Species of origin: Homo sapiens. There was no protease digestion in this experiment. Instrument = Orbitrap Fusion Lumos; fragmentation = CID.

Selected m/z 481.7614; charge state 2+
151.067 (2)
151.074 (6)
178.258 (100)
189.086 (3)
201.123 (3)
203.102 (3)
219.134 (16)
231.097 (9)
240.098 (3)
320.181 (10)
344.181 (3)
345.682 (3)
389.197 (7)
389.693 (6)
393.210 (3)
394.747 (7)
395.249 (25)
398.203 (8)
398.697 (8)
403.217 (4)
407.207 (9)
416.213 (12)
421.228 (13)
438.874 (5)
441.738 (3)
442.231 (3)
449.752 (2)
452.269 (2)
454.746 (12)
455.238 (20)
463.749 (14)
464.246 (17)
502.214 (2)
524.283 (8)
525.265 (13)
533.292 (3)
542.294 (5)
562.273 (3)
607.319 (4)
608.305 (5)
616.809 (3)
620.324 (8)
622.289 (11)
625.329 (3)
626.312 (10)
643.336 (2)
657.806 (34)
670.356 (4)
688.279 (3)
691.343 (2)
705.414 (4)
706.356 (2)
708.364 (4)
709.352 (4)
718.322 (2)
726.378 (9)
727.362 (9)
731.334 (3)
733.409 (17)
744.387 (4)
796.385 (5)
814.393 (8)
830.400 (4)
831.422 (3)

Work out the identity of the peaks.
ion	m/z
y2	219.134
y4	421.228
b5-NH3	525.265
b8²⁺	416.213
y3	320.181
b6-NH3	626.312
b7-NH3	727.362
b8-H2O²⁺	407.207
b7-H2O	726.378
b8-NH3	814.393
b5-H2O	524.283
b5	542.294
y7	705.414
b7	744.387
y4-H2O	403.217
b8	831.422
b2-H2O	240.098
b6-H2O	625.329
y2-H2O	201.123
b6	643.336

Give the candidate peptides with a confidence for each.
QEKGVTTSL - confident

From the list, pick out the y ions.
y2, y3, y4 and y7.